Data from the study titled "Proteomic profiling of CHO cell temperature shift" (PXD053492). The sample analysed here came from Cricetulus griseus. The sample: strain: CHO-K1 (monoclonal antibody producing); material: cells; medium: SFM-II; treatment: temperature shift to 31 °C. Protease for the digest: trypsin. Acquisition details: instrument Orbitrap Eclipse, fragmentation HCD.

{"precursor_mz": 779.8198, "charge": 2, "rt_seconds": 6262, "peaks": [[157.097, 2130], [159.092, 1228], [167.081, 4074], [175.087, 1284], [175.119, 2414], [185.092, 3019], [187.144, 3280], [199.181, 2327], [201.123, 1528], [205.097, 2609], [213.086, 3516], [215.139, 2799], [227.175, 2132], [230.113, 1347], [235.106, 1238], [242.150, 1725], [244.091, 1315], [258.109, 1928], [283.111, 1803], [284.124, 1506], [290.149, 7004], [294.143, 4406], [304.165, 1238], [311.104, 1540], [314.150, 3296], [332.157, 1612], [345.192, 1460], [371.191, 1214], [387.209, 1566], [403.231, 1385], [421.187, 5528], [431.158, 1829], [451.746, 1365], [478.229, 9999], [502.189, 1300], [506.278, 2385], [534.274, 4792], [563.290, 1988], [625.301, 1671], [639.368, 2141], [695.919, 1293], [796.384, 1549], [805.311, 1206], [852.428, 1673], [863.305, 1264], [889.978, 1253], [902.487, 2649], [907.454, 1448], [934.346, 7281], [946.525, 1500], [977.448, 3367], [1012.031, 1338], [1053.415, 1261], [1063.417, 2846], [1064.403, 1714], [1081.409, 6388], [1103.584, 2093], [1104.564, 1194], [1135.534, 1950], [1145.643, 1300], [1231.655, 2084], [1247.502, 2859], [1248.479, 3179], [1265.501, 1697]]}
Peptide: APDMSSSEEFPSFGA
Posterior probability: 0.85
Lower-ranked matches: something else - 0.15
Modified residues: none | Formula: C67H95N15O26S | Monoisotopic mass: 1557.6293 Da | Precursor mass error: -2.8 ppm | Share of listed intensity explained: 28% | Protein: Vigilin (Hdlbp, G3H4V0) | Location: 1241-1255 | Taxon: Cricetulus griseus | Order taken from the database: A1-D3, M4-S5, S6-E8, P11-S12, F13-A15
Peak identities: 284.124 [b3] | 294.143 [y3] | 431.158 [PDMS internal] | 478.229 [y5] | 502.189 [b5] | 625.301 [y6] | 805.311 [b8] | 934.346 [b9] | 1053.415 [a10] | 1063.417 [b10-H2O] | 1081.409 [b10] | 1247.502 [b12-H2O] | 1265.501 [b12]